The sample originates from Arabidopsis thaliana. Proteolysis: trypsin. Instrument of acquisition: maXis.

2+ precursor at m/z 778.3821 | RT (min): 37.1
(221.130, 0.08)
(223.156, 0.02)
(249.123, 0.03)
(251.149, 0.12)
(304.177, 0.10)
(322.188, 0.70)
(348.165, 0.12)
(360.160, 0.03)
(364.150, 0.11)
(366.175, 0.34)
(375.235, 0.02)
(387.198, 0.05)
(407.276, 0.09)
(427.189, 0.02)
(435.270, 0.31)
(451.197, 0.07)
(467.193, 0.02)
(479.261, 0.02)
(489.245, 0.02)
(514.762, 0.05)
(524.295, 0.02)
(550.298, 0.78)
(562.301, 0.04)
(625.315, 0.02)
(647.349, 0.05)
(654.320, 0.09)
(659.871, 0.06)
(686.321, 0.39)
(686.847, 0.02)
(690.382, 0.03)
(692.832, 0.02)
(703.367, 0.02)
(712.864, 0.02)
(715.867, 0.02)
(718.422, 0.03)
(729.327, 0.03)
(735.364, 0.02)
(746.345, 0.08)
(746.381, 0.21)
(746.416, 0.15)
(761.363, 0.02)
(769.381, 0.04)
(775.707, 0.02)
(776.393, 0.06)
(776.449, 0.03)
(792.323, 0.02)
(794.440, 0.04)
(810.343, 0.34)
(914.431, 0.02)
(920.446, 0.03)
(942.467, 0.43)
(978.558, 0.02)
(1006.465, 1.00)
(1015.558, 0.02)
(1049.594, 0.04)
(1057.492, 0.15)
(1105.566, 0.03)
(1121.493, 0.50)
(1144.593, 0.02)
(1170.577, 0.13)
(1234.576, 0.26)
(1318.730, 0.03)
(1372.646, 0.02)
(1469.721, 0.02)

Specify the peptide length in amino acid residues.
13 amino acid residues.

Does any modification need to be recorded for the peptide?
Yes. On the peptide: oxidation on M11.

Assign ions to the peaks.
451.197 (y3 +M(ox)ER) | 810.343 (y6 +PFD) | 1006.465 (y8 +PV) | 1121.493 (y9 +D) | 1234.576 (y10 +L) | 686.321 (y11 2+ +H) | 322.188 (b3 +AIH) | 435.270 (b4 +L) | 550.298 (b5 +D) | 647.349 (b6 +P) | 746.416 (b7 +V) | 1105.566 (b10 +PFD) | 387.198 (y3-CH4SO) | 746.345 (y6-CH4SO) | 942.467 (y8-CH4SO) | 1057.492 (y9-CH4SO) | 1170.577 (y10-CH4SO) | 654.320 (y11-CH4SO 2+) | 304.177 (b3-H2O) | 407.276 (a4) | 718.422 (a7) | 746.381 (precursor-CH4SO 2+) | 769.381 (precursor-H2O 2+) | 223.156 (int(IH-CO)) | 251.149 (int(IH)) | 366.175 (int(HLD)) | 479.261 (int(IHLD))

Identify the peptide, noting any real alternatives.
AIHLDPVPFDM(ox)ER, high

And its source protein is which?
Long chain acyl-CoA synthetase 4 (LACS4, Q9T0A0), residues 617 to 629 (other genes whose proteins hold it: 3).